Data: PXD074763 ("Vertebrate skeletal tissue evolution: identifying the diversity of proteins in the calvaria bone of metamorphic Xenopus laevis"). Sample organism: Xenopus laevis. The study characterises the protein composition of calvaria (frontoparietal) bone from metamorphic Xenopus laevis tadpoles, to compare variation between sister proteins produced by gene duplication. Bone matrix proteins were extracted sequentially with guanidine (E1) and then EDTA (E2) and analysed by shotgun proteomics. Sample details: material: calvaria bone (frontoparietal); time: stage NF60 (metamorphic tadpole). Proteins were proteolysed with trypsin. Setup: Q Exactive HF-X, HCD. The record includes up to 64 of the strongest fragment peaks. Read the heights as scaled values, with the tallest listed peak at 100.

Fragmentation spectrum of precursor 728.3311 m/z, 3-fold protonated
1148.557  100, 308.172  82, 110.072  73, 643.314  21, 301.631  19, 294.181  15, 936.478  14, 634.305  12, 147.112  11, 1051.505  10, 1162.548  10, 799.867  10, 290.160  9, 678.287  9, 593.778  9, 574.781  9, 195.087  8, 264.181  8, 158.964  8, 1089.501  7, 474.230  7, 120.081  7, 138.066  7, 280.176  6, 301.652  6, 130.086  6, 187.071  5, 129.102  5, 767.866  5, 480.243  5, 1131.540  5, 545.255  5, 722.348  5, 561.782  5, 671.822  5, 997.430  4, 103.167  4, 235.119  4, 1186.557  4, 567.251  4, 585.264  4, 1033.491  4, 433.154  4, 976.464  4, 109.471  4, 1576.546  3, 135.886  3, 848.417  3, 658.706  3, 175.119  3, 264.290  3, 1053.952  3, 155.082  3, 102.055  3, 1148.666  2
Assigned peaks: 175.119 (y1 +R); 474.230 (y4 +P(+15.99)GE); 678.287 (y6 +GM(+15.99)); 976.464 (y9 +GLQ); 1089.501 (y10 +P(+15.99)); 545.255 (y10(2+)); 1186.557 (y11 +P); 593.778 (y11(2+)); 799.867 (y16(2+)); 187.071 (b2 +GE); 585.264 (b8); 997.430 (b13); 561.782 (y11-64(2+)); 767.866 (y16-64(2+)); 567.251 (b8-18); 102.055 (imm(E))
First choice: GEAGAAGAP(+15.99)GGQGPP(+15.99)GLQGM(+15.99)P(+15.99)GER
Estimated probability: 35%
Could also be: none